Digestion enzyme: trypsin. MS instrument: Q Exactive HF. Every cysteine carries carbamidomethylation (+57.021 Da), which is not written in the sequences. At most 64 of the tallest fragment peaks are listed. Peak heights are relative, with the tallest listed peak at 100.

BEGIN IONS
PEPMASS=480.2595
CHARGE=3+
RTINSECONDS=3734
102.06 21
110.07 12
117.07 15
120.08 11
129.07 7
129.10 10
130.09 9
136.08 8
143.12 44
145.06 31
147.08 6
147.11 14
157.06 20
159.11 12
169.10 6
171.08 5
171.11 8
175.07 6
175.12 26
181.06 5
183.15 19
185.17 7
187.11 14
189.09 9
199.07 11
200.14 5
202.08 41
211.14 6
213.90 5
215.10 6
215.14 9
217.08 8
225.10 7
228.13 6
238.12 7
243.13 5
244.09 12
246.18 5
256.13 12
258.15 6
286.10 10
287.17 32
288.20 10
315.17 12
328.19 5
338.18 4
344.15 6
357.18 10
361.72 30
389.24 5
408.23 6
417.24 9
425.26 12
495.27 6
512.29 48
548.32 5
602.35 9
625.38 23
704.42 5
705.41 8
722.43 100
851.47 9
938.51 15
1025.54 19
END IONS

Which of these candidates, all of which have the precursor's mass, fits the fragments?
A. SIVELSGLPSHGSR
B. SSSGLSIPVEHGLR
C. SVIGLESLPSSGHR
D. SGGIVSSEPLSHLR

D; SGGIVSSEPLSHLR.

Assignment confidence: 0.99
Fragment matches: 722.43: y6; 512.29: y4; 143.12: internal GI-28; 202.08: b3; 287.17: a4; 145.06: b2; 361.72: y6^2+; 175.12: y1; 625.38: y5; 102.06: imm. E; 157.06: internal SS-18; 183.15: internal PL-28; 1025.54: y9; 938.51: y8; 117.07: a2; 187.11: internal VS; 315.17: b4; 159.11: internal VS-28; 110.07: imm. H; 425.26: y3; 199.07: internal SE-18; 288.20: y2; 189.09: internal SE-28; 417.24: y7-18^2+; 851.47: y7; 705.41: y6-17; 217.08: internal SE; 171.11: internal GI; 225.10: internal SH; 175.07: internal SS; 147.08: internal SS-28; 495.27: y4-17; 211.14: internal PL; 228.13: internal GGI; 169.10: internal VS-18; 408.23: y3-17; 548.32: internal PLSHL; 704.42: y6-18; 338.18: internal LSH